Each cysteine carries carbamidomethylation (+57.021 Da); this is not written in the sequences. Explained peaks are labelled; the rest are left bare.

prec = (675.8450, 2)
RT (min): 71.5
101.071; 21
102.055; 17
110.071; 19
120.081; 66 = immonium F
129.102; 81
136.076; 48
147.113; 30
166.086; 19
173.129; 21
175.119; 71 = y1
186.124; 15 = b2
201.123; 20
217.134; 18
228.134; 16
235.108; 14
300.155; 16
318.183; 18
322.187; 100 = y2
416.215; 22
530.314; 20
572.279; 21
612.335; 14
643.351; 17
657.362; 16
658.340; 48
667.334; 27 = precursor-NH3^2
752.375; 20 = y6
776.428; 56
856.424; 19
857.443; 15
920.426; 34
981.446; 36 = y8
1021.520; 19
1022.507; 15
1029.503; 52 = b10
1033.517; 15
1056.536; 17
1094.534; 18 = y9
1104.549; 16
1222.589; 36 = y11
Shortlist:
* KGAINDLMADFR | 0.99
Modified residues: none
Molecular formula: C58H95N17O18S
Monoisotopic mass: 1349.6762 Da
Intensity explained: 38%
Bond coverage: 7 of 11
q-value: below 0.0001

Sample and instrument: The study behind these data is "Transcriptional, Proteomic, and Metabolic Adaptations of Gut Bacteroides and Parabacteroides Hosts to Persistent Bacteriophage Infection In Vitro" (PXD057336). The protease used was trypsin. Tandem mass spectra were obtained on Orbitrap Exploris 480 by means of HCD fragmentation.